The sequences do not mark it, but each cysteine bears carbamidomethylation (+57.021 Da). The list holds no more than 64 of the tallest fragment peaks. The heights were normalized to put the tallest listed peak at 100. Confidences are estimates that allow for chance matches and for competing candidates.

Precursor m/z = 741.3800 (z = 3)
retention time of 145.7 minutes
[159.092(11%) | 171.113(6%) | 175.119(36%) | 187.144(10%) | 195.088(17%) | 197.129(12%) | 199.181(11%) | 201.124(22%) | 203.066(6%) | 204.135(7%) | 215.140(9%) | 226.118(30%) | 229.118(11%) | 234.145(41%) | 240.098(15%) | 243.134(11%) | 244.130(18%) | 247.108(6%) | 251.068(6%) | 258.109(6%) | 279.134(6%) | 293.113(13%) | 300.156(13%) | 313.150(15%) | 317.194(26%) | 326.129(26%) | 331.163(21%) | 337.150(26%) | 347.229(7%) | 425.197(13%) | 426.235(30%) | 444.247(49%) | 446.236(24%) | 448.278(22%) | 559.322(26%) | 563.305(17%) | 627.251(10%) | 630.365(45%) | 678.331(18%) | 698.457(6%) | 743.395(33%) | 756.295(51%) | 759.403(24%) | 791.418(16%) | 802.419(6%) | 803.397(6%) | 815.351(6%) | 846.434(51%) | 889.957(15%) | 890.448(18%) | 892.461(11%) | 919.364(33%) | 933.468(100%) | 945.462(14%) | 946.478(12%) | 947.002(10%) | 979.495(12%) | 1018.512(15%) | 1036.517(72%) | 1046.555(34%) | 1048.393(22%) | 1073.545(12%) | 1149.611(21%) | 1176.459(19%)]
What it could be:
1. SDKLGELSDKIGSTIDDTISK [90%]
Modifications: none
Theoretical neutral mass: 2221.1325 Da
Bonds covered: 15 of 20
Taxon: Homo sapiens
Precursor neutral mass: 2221.118 Da
Order not shown by the fragments: S1-D2, G5-L7, S8-D9, S20-K21
Peaks accounted for:
b2: 203.066
y2: 234.145
internal LGE: 300.156
b3-H2O: 313.150
b3: 331.163
y3: 347.229
b4-H2O: 426.235
b4: 444.247
y4: 448.278
y5: 563.305
y6: 678.331
b7: 743.395
y7: 791.418
y17^2: 889.957
y8: 892.461
b9: 945.462
y9: 979.495
y10-H2O: 1018.512
y10: 1036.517
b10: 1073.545
y11: 1149.611

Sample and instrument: This one is from Homo sapiens. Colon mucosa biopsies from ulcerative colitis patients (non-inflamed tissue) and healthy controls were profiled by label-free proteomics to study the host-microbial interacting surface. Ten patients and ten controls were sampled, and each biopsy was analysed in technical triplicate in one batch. Recorded for this sample: material: colon mucosa biopsy (sigmoid); clinical group: ulcerative colitis (non-inflamed tissue); method: nanoLC C18, Q Exactive Plus, positive DDA, label-free. The fragments were produced by HCD.